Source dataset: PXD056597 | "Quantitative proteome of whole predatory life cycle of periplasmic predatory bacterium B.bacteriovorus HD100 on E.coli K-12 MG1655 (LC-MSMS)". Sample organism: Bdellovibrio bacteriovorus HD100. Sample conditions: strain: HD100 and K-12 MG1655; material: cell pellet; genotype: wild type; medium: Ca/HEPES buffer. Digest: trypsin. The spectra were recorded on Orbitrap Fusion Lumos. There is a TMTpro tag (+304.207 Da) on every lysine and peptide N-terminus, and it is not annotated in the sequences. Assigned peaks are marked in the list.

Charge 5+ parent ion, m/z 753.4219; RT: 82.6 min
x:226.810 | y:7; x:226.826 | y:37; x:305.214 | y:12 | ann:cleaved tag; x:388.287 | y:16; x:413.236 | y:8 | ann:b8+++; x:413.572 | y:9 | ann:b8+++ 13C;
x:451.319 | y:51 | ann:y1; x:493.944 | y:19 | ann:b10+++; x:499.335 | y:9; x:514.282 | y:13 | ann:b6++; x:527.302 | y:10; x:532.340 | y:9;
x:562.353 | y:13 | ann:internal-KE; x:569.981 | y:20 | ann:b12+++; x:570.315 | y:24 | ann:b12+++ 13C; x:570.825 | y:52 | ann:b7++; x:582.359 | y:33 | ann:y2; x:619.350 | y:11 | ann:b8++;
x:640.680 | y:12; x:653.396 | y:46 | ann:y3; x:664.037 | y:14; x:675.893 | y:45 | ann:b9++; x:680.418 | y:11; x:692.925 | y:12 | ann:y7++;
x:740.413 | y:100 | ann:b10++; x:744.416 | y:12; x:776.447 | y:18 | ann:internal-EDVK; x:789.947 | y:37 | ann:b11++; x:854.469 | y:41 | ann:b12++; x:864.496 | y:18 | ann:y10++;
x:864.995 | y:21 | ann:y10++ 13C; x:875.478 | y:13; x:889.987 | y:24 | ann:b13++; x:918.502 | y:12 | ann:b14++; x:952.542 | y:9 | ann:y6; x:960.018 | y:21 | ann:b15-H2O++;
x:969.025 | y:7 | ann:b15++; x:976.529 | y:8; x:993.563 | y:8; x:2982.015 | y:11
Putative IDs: {"VREHSNLPIEVEAGTVEDVKEAVAMK": "99%"}
Molecular formula: C146[13C]21H279N37[15N]6O51S
Error: -2.0 ppm
Share of listed intensity explained: 79%
Bond coverage: 16 of 25
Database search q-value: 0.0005
Source protein: Probable nicotinate-nucleotide pyrophosphorylase [carboxylating] (nadC, Q6MJL3)
Taxon: Bdellovibrio bacteriovorus
Precursor neutral mass: 3762.073 Da